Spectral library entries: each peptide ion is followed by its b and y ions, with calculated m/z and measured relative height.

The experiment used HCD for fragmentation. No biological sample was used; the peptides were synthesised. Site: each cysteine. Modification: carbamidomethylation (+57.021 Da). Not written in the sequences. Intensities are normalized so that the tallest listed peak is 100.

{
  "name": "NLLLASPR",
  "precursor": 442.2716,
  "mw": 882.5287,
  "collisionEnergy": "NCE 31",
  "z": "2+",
  "mz": [175.119, 228.134, 272.172, 341.218, 359.204, 430.241, 543.325, 656.409, 769.493],
  "y": [5, 37, 7, 27, 11, 50, 96, 100, 1],
  "assignment": ["y1", "b2", "y2", "b3", "y3", "y4", "y5", "y6", "y7"]
}

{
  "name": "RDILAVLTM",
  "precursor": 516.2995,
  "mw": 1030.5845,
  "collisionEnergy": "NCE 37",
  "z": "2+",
  "mz": [150.058, 251.106, 272.135, 285.174, 385.219, 441.774, 498.303, 569.341, 668.409, 781.493, 882.541],
  "y": [35, 42, 4, 2, 3, 2, 10, 65, 100, 44, 6],
  "assignment": ["y1", "y2", "b2", "b5(2+)", "b3", "b8(2+)", "b4", "b5", "b6", "b7", "b8"]
}

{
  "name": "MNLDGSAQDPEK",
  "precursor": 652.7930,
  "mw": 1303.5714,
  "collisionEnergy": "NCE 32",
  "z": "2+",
  "mz": [147.113, 246.091, 276.155, 359.175, 373.208, 474.202, 488.235, 616.294, 687.331, 774.363, 831.384, 946.411, 1059.495, 1173.538],
  "y": [14, 100, 5, 10, 76, 20, 27, 6, 19, 9, 54, 64, 39, 11],
  "assignment": ["y1", "b2", "y2", "b3", "y3", "b4", "y4", "y5", "y6", "y7", "y8", "y9", "y10", "y11"]
}

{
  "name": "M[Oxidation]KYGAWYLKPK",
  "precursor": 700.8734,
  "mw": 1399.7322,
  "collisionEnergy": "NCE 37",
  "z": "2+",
  "mz": [147.113, 244.166, 276.138, 372.261, 377.173, 439.201, 485.345, 563.308, 567.260, 627.356, 648.408, 753.339, 834.487, 905.524, 916.402, 962.546, 1029.486, 1125.609, 1157.581],
  "y": [32, 100, 26, 24, 3, 12, 5, 13, 7, 2, 6, 4, 3, 3, 5, 12, 3, 14, 3],
  "assignment": ["y1", "y2", "b2", "y3", "b6(2+)", "b3", "y4", "y9(2+)", "b5", "y10(2+)", "y5", "b6", "y6", "y7", "b7", "y8", "b8", "y9", "b9"]
}

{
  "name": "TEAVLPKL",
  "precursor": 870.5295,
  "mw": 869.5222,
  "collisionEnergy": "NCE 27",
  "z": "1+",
  "mz": [231.098, 260.197, 302.135, 357.250, 401.203, 470.334, 514.287, 569.402, 611.340, 640.439],
  "y": [3, 7, 21, 100, 36, 20, 11, 4, 3, 7],
  "assignment": ["b2", "y2", "b3", "y3", "b4", "y4", "b5", "y5", "b6", "y6"]
}

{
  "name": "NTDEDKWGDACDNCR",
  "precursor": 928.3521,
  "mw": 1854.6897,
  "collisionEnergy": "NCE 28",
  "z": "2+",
  "mz": [216.098, 449.193, 460.167, 641.259, 703.289, 763.293, 795.287, 820.807, 871.331, 889.369, 967.336, 1061.417, 1153.415, 1281.510, 1396.537],
  "y": [23, 38, 15, 15, 15, 8, 54, 8, 15, 15, 100, 15, 85, 8, 8],
  "assignment": ["b2", "y3", "b4", "y10(2+)", "b6", "y12(2+)", "y6", "y13(2+)", "y14(2+)", "b7", "y8", "b9", "y9", "y10", "y11"]
}

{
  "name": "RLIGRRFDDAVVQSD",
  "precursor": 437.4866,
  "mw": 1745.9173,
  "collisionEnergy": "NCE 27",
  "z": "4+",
  "mz": [134.045, 221.077, 338.870, 377.212, 400.891, 433.914, 466.937, 507.801, 509.623, 538.634, 565.315, 600.833, 650.368, 699.902, 763.931],
  "y": [45, 42, 7, 25, 32, 100, 85, 8, 61, 9, 7, 12, 51, 32, 3],
  "assignment": ["y1", "y2", "b8(3+)", "b9(3+)", "b10(3+)", "b11(3+)", "b12(3+)", "b8(2+)", "b13(3+)", "b14(3+)", "b9(2+)", "b10(2+)", "b11(2+)", "b12(2+)", "b13(2+)"]
}

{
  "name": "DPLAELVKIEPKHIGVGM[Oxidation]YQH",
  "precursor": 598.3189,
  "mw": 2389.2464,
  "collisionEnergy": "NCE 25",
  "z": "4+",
  "mz": [156.077, 213.087, 326.171, 397.208, 460.718, 526.251, 529.248, 580.673, 622.342, 641.822, 651.255, 665.356, 689.035, 726.729, 738.403, 745.733, 762.885, 807.345],
  "y": [18, 18, 18, 14, 9, 5, 9, 5, 14, 14, 5, 32, 100, 82, 5, 5, 9, 9],
  "assignment": ["y1", "b2", "b3", "b4", "y8(2+)", "b5", "y9(2+)", "b16(3+)", "y16(3+)", "y11(2+)", "y5", "y17(3+)", "y18(3+)", "y19(3+)", "b7", "b20(3+)", "y13(2+)", "y7"]
}

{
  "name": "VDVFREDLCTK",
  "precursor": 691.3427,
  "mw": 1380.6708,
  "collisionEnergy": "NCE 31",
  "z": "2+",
  "mz": [147.113, 215.103, 248.160, 314.171, 408.191, 431.209, 487.751, 521.275, 534.761, 584.295, 617.341, 636.302, 641.808, 746.383, 765.345, 861.410, 921.446, 974.494, 1068.514, 1134.525, 1167.583, 1235.573, 1282.610],
  "y": [34, 21, 50, 9, 27, 5, 3, 35, 5, 100, 7, 4, 20, 5, 6, 88, 6, 46, 10, 36, 6, 14, 7],
  "assignment": ["y1", "b2", "y2", "b3", "y3", "b7(2+)", "b8(2+)", "y4", "y8(2+)", "y9(2+)", "b5", "y5", "y10(2+)", "b6", "y6", "b7", "y7", "b8", "y8", "b9", "y9", "b10", "y10"]
}

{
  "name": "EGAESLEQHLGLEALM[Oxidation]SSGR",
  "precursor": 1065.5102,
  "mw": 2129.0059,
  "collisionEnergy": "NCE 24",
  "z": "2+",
  "mz": [872.438, 981.427, 1036.509, 1094.511, 1149.593, 1286.652],
  "y": [33, 33, 100, 67, 67, 33],
  "assignment": ["y16(2+)", "b9", "y10", "b10", "y11", "y12"]
}

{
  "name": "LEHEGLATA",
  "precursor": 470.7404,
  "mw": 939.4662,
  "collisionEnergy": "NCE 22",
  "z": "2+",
  "mz": [191.103, 243.134, 262.140, 375.693, 380.193, 426.217, 509.235, 566.257, 679.341, 698.347, 750.378, 851.426],
  "y": [68, 4, 7, 6, 4, 50, 4, 4, 26, 2, 100, 22],
  "assignment": ["y2", "b2", "y3", "b7(2+)", "b3", "b8(2+)", "b4", "b5", "b6", "y7", "b7", "b8"]
}

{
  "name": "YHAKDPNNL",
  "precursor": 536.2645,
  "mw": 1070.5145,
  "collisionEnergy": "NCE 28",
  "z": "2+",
  "mz": [132.102, 246.145, 301.130, 360.188, 372.167, 413.696, 454.733, 457.241, 470.717, 500.262, 572.267, 615.289, 700.362, 712.341, 771.400, 826.384, 908.458, 940.427],
  "y": [3, 10, 96, 2, 18, 20, 72, 22, 20, 2, 5, 18, 15, 2, 100, 21, 3, 5],
  "assignment": ["y1", "y2", "b2", "y3", "b3", "b7(2+)", "y8(2+)", "y4", "b8(2+)", "b4", "y5", "b5", "y6", "b6", "y7", "b7", "y8", "b8"]
}

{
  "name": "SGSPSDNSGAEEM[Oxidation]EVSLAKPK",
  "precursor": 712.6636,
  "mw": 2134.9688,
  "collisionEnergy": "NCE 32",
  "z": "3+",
  "mz": [145.061, 147.113, 232.093, 244.166, 322.211, 329.146, 371.745, 372.261, 416.178, 436.266, 443.298, 509.784, 531.205, 556.382, 574.305, 638.826, 643.414, 674.345, 702.856, 732.279, 742.482, 746.372, 789.301, 803.393, 860.338, 860.907, 871.525, 904.423, 952.949, 989.381, 996.465, 1018.560, 1118.423, 1147.603, 1276.645, 1347.682, 1404.704],
  "y": [42, 9, 30, 89, 4, 3, 4, 28, 2, 1, 26, 9, 2, 23, 5, 4, 100, 3, 8, 2, 34, 8, 2, 8, 3, 11, 27, 21, 29, 3, 1, 12, 2, 7, 6, 2, 4],
  "assignment": ["b2", "y1", "b3", "y2", "y6(2+)", "b4", "y7(2+)", "y3", "b5", "y8(2+)", "y4", "y9(2+)", "b6", "y5", "y10(2+)", "y11(2+)", "y6", "y12(2+)", "y13(2+)", "b8", "y7", "y14(2+)", "b9", "y15(2+)", "b10", "y16(2+)", "y8", "y17(2+)", "y18(2+)", "b11", "y19(2+)", "y9", "b12", "y10", "y11", "y12", "y13"]
}

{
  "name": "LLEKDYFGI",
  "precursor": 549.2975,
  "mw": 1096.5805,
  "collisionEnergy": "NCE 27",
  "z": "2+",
  "mz": [132.102, 189.123, 227.175, 336.192, 356.218, 483.750, 484.313, 492.755, 499.255, 599.340, 742.377, 762.403, 871.420, 909.472, 966.493, 984.504],
  "y": [22, 47, 33, 6, 3, 2, 1, 4, 2, 5, 15, 15, 100, 30, 29, 30],
  "assignment": ["y1", "y2", "b2", "y3", "b3", "b8(2+)", "b4", "y8(2+)", "y4", "b5", "y6", "b6", "y7", "b7", "b8", "y8"]
}